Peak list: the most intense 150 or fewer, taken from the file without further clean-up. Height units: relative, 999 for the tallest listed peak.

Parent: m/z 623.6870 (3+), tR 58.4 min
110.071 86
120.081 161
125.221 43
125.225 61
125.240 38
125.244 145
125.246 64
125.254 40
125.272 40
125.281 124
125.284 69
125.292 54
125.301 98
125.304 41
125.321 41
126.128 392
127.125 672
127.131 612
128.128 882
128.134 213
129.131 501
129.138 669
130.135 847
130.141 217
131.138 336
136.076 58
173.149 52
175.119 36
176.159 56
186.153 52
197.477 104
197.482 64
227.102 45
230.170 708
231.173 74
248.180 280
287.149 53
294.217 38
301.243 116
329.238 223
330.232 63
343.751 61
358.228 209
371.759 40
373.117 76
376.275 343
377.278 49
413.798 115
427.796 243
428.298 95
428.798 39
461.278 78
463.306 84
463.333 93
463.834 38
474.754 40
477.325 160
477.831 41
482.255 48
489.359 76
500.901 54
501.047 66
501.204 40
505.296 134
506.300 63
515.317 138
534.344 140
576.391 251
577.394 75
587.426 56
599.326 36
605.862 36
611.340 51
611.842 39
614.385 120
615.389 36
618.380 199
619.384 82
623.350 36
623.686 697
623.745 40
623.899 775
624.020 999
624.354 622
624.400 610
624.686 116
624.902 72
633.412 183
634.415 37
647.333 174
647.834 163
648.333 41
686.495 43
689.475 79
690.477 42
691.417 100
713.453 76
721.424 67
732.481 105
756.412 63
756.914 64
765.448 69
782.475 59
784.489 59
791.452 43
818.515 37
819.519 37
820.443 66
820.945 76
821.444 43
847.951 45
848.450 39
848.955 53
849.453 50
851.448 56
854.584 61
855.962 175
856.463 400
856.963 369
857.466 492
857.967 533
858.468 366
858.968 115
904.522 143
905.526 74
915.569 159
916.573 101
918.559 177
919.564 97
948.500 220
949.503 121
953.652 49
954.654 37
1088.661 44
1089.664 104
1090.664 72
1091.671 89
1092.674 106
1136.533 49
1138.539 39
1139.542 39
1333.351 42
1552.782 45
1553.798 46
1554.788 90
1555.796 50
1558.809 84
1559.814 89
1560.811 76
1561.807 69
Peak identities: 376.275 is y1, 477.325 is y2, 576.391 is y3, 691.417 is y4, 851.448 is y5, 948.500 is y6, 474.754 is y6++, 756.412 is y10++, 358.228 is b1, 505.296 is b2, 618.380 is b3, 765.448 is b4, 461.278 is b5++, 647.333 is b8++, 904.522 is b5-NH3, 330.232 is a1, 623.686 is parent+++, 373.117 is int PC(+57.02)D, 120.081 is imm(F), 230.170 is intact tag, 126.128 is reporter ion, 127.125 is reporter ion, 127.131 is reporter ion, 128.128 is reporter ion, 128.134 is reporter ion, 129.131 is reporter ion, 129.138 is reporter ion, 130.135 is reporter ion, 130.141 is reporter ion, 131.138 is reporter ion, 231.173 is intact tag isotope, 377.278 is y1 isotope, 506.300 is b2 isotope, 577.394 is y3 isotope, 619.384 is b3 isotope, 624.020 is parent+++ isotope, 624.354 is parent+++ 2nd isotope, 624.686 is parent+++ 3rd isotope, 647.834 is b8++ isotope, 648.333 is b8++ 2nd isotope, 756.914 is y10++ isotope, 905.526 is b5-NH3 isotope, 949.503 is y6 isotope
Proposed peptide: (+229.16)-QFLFRPC(+57.02)DVTK(+229.16) - almost certain
Modified residues: a TMT 6/10/11-plex tag on the N-terminus, carbamidomethylation on C7 and a TMT 6/10/11-plex tag on K11 | Molecular formula: C80[13C]8H139N19[15N]2O21S | Theoretical neutral mass: 1868.0384 Da | Backbone bonds with an ion: 10 of 10 | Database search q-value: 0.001 | Source protein: E1 ubiquitin-activating enzyme (uba1, A0A8C5C4J7) | Residues: 546-556 | Order taken from the database: none
Likely interfering peptide: (+229.16)-K(+229.16)VPAVPESLLK(+229.16)/3 at m/z 623.41, with 489.359 is y2, 686.495 is b2, 689.475 is y4, 818.515 is y5, 854.584 is b4, 915.569 is y6, 953.652 is b5

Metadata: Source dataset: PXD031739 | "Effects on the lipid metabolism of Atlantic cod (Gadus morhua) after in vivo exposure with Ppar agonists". Organism: Gadus morhua. Enzyme used for proteolysis: trypsin. How were the spectra acquired? On Q Exactive, using HCD.